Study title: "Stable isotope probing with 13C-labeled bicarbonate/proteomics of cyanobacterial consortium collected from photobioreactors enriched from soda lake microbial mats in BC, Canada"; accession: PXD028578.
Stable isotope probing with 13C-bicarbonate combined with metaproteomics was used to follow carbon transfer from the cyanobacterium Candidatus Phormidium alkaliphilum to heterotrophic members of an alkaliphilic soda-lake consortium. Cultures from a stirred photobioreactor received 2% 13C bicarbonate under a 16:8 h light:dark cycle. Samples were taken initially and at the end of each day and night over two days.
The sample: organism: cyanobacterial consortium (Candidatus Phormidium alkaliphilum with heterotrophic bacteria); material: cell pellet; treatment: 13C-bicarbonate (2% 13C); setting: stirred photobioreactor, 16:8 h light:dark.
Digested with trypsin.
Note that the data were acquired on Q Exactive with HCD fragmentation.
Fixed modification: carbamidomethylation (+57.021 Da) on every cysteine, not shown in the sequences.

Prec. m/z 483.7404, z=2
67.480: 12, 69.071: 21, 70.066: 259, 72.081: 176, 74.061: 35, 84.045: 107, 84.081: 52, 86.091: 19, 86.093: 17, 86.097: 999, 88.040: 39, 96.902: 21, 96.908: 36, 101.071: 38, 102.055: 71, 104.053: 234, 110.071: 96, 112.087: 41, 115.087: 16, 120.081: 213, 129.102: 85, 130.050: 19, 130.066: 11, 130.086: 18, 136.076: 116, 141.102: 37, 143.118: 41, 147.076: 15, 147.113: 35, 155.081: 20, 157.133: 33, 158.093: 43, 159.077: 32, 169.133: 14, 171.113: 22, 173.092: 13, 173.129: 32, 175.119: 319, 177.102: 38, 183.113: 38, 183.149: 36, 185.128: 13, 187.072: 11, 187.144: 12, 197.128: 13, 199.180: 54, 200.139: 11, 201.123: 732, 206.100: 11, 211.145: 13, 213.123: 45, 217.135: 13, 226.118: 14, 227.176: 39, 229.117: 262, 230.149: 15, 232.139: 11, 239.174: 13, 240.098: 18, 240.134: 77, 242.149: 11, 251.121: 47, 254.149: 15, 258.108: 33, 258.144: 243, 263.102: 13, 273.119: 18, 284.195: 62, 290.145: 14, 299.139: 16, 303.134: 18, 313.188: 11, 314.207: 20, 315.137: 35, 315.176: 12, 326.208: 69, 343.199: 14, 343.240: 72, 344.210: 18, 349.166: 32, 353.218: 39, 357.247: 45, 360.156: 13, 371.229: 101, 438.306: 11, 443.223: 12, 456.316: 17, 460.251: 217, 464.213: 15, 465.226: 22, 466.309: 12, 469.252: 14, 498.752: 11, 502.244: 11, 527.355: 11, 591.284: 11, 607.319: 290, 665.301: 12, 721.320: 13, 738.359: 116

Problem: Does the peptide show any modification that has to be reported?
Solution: No reportable modification.

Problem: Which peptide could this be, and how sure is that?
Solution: DLMFGLDR (prob. 95%)

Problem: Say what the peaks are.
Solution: 86.097 = immonium L/I | 88.040 = a1 | 104.053 = immonium M | 112.087 = immonium R-NH3 | 120.081 = immonium F | 143.118 = internal GL-CO | 158.093 = y1-NH3 | 171.113 = internal GL | 175.119 = y1 | 201.123 = a2 | 229.117 = b2 | 273.119 = y2-NH3 | 290.145 = y2 | 360.156 = b3 | 443.223 = y4-NH3 | 460.251 = y4 | 607.319 = y5 | 738.359 = y6

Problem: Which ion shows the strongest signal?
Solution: Identity of m/z 86.097: immonium L/I - the immonium ion of leucine or isoleucine.